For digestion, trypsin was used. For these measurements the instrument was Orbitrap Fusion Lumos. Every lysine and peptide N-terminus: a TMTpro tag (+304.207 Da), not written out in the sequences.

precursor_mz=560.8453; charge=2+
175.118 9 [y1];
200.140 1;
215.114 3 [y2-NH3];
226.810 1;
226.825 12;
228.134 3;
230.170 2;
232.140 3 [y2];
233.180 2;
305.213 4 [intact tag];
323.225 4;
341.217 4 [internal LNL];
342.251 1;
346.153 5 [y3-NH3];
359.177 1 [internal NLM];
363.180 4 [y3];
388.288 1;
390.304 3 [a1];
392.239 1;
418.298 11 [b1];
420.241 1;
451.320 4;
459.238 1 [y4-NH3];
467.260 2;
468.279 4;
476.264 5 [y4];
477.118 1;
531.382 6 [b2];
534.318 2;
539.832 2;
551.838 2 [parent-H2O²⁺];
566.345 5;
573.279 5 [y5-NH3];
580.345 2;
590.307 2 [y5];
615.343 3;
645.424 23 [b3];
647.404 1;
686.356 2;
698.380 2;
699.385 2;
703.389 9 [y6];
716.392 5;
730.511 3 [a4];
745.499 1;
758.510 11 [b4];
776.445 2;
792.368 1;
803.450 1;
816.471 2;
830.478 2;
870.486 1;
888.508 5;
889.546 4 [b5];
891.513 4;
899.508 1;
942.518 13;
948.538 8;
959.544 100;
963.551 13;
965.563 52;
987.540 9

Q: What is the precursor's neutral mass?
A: A neutral mass of 1119.676 Da follows from (m/z − 1.00728) × 2.

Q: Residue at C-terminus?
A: Arginine (R)

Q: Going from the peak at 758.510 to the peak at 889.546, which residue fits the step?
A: The residue mass of methionine (M) is 131.040, which matches the gap of 131.036.

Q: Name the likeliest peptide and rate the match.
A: ILNLMGR (confidence 99%)

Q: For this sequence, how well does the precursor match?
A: We calculate m/z 560.8452, so the error is +0.1 ppm.

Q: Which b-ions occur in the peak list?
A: b1, b2, b3, b4 and b5.

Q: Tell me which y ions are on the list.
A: y1, y2, y3, y4, y5 and y6.

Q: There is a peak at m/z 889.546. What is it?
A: The peak at m/z 889.546 belongs to b5, i.e. the first 5 residues (ILNLM), charge 1+.